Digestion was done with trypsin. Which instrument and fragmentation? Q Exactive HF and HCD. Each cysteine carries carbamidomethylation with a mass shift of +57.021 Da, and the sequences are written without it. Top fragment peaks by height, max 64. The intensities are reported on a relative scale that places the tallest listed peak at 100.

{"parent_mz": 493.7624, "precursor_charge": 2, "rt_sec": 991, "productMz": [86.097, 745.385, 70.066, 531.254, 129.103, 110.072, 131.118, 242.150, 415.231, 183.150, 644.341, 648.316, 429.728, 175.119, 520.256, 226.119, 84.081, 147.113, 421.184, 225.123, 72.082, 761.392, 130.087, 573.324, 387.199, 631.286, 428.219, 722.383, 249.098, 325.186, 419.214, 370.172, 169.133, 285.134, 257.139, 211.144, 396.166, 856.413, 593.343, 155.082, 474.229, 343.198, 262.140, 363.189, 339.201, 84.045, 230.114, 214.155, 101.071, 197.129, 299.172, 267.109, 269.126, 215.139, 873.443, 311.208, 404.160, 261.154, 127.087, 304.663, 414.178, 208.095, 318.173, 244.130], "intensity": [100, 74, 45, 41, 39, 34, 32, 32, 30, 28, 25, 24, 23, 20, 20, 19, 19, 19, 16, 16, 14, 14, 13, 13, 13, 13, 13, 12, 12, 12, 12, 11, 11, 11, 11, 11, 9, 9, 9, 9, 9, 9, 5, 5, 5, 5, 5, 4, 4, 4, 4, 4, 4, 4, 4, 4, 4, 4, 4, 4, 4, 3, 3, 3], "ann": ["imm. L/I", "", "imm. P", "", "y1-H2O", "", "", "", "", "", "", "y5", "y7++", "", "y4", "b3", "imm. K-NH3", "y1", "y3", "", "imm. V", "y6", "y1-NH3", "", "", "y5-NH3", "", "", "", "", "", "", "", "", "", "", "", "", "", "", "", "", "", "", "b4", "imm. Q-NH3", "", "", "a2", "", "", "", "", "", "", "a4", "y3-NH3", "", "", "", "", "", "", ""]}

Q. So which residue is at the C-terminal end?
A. Lysine, symbol K.

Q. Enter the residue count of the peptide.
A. Peptide length = 9 residues.

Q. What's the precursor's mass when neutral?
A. 985.510 Da; that is (m/z − 1.00728) times 2.

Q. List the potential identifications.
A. AGPLQVNCK
Confidence: 90%